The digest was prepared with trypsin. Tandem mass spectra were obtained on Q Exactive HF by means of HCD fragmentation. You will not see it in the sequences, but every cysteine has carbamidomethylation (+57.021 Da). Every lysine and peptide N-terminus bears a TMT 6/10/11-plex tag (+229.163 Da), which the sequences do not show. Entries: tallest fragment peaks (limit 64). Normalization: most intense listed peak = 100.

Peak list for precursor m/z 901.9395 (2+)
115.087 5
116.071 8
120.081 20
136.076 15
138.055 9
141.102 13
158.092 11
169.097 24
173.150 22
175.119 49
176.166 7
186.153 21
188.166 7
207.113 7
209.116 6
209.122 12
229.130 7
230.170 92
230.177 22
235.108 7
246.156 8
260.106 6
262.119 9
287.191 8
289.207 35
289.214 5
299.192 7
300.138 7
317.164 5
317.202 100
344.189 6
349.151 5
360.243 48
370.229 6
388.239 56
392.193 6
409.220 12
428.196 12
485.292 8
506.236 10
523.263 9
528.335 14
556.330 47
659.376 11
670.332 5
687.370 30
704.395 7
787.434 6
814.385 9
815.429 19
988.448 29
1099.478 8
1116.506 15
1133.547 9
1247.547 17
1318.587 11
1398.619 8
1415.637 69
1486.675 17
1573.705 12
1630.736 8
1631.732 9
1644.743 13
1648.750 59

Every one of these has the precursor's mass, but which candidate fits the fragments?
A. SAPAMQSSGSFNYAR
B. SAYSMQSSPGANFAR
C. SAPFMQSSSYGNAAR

Candidate A, SAPAMQSSGSFNYAR. How many b and y ions does each candidate match? 19 for A, 6 for B and 8 for C.

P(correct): 99%
Matched peaks: y1 +R = 175.119, y2 +A = 246.156, y3 +Y = 409.220, y4 +N = 523.263, y5 +F = 670.332, y7 +GS = 814.385, y9 +SS = 988.448, y10 +Q = 1116.506, y11 +M = 1247.547, y12 +A = 1318.587, y13 +P = 1415.637, y14 +A = 1486.675, b1 +S = 317.202, b2 +A = 388.239, b3 +P = 485.292, b4 +A = 556.330, b5 +M = 687.370, b6 +Q = 815.429, b10 = 1133.547, y1-17 = 158.092, y2-17 = 229.130, y3-17 = 392.193, y4-17 = 506.236, y10-17 = 1099.478, y13-17 = 1398.619, b2-18 = 370.229, a1 = 289.207, a2 = 360.243, a4 = 528.335, a5 = 659.376, a6 = 787.434, int(AP-28) = 141.102, int(AP) = 169.097, int(SF-28) = 207.113, int(SF) = 235.108, int(MQ) = 260.106, int(FN) = 262.119, int(PAM) = 300.138, int(SFN) = 349.151, int(PAMQ) = 428.196, immonium F = 120.081, immonium Y = 136.076, tag ion = 230.170